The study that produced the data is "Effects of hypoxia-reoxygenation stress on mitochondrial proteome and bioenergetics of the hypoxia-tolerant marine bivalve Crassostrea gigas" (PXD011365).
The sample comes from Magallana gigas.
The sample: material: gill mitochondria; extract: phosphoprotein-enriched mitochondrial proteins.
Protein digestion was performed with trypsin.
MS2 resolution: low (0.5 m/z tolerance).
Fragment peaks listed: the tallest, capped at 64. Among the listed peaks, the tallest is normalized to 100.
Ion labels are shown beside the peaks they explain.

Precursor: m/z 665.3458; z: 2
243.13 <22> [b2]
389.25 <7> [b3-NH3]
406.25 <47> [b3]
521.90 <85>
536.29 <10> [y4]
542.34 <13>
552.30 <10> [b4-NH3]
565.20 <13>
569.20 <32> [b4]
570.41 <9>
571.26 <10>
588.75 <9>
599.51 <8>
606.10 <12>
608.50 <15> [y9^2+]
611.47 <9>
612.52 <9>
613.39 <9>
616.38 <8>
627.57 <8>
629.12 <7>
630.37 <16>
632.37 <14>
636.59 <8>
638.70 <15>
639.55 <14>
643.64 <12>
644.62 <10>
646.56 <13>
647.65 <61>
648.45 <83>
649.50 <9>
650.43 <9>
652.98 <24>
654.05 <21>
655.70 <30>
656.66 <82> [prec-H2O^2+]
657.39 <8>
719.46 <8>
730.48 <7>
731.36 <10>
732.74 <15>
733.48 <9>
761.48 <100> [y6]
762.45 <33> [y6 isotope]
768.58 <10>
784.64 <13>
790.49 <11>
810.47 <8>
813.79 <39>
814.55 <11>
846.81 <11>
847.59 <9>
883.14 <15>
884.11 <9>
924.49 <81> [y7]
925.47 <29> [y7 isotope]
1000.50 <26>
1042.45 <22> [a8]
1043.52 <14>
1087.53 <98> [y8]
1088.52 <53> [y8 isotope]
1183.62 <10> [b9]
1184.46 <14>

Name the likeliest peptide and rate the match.
NQYYPQYLIK
Assignment confidence: very strong, 99%
Not ruled out: none in contention

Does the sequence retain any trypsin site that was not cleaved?
Zero.

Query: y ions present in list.
y4, y6, y7, y8 and y9.

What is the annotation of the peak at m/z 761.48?
mz=761.48; ion=y6; description=the last 6 residues (PQYLIK), charge 1+